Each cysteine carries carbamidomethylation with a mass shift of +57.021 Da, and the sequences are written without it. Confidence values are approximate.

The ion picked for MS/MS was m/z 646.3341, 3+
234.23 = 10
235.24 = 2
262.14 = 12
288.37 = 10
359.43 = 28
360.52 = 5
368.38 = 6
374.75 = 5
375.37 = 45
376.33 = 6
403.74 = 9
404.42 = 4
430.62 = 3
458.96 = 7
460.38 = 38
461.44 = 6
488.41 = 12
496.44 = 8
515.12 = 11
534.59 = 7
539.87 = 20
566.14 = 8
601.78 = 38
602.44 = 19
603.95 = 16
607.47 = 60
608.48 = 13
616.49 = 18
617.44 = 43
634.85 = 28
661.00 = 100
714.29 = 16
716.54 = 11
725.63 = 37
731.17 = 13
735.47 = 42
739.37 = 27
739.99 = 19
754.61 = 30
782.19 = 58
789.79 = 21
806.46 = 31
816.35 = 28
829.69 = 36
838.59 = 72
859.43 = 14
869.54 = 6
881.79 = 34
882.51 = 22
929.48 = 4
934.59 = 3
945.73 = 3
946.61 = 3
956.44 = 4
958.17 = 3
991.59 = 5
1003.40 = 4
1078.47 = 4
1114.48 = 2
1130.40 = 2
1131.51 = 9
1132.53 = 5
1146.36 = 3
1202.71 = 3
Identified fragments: 661.00 y12^2+ | 838.59 y15^2+ | 607.47 y5 | 782.19 y14^2+ | 375.37 b3 | 617.44 b5 | 735.47 y6 | 601.78 b11^2+ | 460.38 y4 | 725.63 y13^2+ | 829.69 y15-18^2+ | 881.79 b16^2+ | 806.46 y7 | 359.43 y3 | 739.37 b13^2+ | 789.79 b14^2+ | 539.87 y10^2+ | 603.95 y11^2+ | 859.43 b7 | 608.48 y5 13C | 488.41 b4 | 262.14 b2 | 716.54 y13-18^2+ | 234.23 a2 | 288.37 y2 | 1131.51 b10 | 403.74 y7^2+ | 496.44 y9^2+ | 458.96 y8-18^2+ | 368.38 y6^2+ | 461.44 y4 13C | 376.33 b3 13C | 991.59 y9 | 360.52 y3 13C | 1132.53 b10 13C | 1202.71 b11 | 946.61 b8 | 934.59 y8
First choice: NFILENQSGQAQFTAIR (almost certain, 99%)
PTMs: none | Elemental formula: C85H133N25O27 | Share of listed intensity explained: 77% | Cleavages seen: 15 of 16 | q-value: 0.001 | Protein: Ketol-acid reductoisomerase (NADP(+)) (ilvC, B1XL20) | Location: 290-306 | Observed mass: 1935.980 Da | Order taken from the database: N1-F2

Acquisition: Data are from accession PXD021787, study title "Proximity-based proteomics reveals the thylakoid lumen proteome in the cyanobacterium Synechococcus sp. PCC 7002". The study's record names Synechococcus sp. and Picosynechococcus sp. PCC 7002. Sample conditions: strain: PCC 7002; material: cells; medium: A+ medium, 37 °C, continuous light; treatment: biotin-phenol 2.5 mM 30 min then H2O2 10 mM 1 min (APEX2 labelling); extract: streptavidin enrichment of biotinylated proteins, on-bead trypsin digest. Digestion of the proteins employed trypsin. The measurements were made on Q Exactive HF-X. Fragment m/z values are accurate only to about 0.5.